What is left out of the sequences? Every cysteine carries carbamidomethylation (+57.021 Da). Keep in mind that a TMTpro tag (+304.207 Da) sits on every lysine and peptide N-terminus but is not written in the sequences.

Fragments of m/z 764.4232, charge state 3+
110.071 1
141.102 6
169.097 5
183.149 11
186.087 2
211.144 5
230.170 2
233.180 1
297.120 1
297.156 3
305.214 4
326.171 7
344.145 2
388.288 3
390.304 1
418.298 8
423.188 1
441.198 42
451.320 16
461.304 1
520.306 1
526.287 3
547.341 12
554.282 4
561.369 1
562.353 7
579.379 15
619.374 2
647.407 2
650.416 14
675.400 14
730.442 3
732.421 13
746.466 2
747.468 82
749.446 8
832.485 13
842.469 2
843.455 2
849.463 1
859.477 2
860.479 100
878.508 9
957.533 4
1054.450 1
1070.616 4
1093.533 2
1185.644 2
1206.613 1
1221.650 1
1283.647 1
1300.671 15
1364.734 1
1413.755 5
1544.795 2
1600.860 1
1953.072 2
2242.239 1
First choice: LEQGQPIDDLMPAQK, very strong
Mods: only the fixed ones
Theoretical neutral mass: 2290.2488 Da
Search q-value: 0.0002
Protein: Creatine kinase B-type (Ckb, P07335)
Protein positions: 367-381
What each peak is: internal PA-CO = 141.10, internal PA = 169.10, internal PI-CO = 183.15, internal QG = 186.09, internal PI = 211.14, internal PAQ = 297.16, intact tag = 305.21, internal PID = 326.17, internal IDD = 344.15, a(1) = 390.30, b(1) = 418.30, internal PIDD = 441.20, y(1) = 451.32, b(2) = 547.34, internal PIDDL = 554.28, y(2)-H2O = 561.37, y(2)-NH3 = 562.35, y(2) = 579.38, a(3) = 647.41, y(3) = 650.42, b(3) = 675.40, y(4)-NH3 = 730.44, b(4) = 732.42, y(4) = 747.47, a(5) = 832.49, b(5)-H2O = 842.47, b(5)-NH3 = 843.46, b(5) = 860.48, y(5) = 878.51, b(6) = 957.53, b(7) = 1070.62, b(8) = 1185.64, y(8) = 1221.65, b(9)-NH3 = 1283.65, b(9) = 1300.67, b(10) = 1413.76, b(11) = 1544.80

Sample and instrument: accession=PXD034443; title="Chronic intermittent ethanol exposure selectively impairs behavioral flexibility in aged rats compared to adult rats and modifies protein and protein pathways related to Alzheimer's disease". This one is from Rattus norvegicus. The sample: material: hippocampus; time: young adult (8 weeks old at start); tmt mix: ethanol gavage and water gavage rats; fraction: 23. Digestion protease: trypsin. Instrument: Q Exactive HF.